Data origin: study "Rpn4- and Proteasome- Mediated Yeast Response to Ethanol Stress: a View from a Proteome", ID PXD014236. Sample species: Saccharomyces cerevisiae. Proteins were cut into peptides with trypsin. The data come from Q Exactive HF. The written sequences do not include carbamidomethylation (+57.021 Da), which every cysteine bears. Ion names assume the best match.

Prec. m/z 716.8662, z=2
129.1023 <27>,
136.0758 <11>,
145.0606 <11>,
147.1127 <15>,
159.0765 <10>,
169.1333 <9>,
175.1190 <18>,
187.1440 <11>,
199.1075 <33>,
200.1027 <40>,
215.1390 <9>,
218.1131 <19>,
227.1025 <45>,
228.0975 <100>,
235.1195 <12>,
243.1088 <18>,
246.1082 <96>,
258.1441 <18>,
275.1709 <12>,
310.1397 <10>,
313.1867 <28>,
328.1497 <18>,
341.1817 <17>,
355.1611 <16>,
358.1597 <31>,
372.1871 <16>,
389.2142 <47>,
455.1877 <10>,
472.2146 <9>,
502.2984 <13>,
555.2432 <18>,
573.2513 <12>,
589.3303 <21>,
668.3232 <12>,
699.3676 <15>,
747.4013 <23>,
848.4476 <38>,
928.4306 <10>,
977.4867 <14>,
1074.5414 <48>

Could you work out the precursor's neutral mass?
1431.718 Da, where the mass equals 2 times (m/z − 1.00728).

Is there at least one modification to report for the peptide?
No, there is none to report.

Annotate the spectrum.
147.11 y1, 275.17 y2, 389.21 y3, 502.30 y4, 589.33 y5, 747.40 y7, 848.45 y8, 977.49 y9, 1074.54 y10, 145.06 b2, 246.11 b3, 129.10 y1-H2O, 258.14 y2-NH3, 372.19 y3-NH3, 228.10 b3-H2O, 341.18 b4-H2O, 668.32 b7-H2O, 218.11 a3, 159.08 int GT, 187.14 int TL-CO, 199.11 int PE-CO, 215.14 int TL, 227.10 int PE, 243.11 int NQ, 310.14 int PET-H2O, 328.15 int PET, 573.25 int PETGTS

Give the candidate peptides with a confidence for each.
SGTLPETGTSINQK
Estimated probability: 99%